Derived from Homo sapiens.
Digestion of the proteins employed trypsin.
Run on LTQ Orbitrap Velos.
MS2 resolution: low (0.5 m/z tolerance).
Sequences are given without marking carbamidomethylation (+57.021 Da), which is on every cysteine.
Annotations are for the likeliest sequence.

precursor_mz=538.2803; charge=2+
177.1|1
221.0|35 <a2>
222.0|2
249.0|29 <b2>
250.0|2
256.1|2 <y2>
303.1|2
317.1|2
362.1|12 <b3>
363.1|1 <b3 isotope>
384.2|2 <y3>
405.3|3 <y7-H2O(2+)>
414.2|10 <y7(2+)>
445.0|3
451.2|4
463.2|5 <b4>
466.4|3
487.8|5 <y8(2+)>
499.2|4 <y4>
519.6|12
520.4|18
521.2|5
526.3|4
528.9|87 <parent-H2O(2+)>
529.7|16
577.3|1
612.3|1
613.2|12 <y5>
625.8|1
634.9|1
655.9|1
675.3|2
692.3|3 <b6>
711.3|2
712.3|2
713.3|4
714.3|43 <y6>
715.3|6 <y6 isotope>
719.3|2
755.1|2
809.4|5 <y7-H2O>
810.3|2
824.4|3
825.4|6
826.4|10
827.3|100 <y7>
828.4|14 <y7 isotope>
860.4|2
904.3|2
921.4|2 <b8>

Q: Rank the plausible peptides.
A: TFLTNDQTK[Label:13C(6)15N(2)]
Posterior probability: 99%

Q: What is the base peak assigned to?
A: The peak at m/z 827.3 is the ion y7, which here means the last 7 residues (LTNDQTK), charge 1+.

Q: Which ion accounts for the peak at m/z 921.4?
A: m/z 921.4 = b8; the first 8 residues (TFLTNDQT), charge 1+.

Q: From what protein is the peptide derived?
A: RANBP2-like and GRIP domain-containing protein 1 (RGPD1, P0DJD0), residues 1191 to 1199 (other genes whose proteins hold it: 6).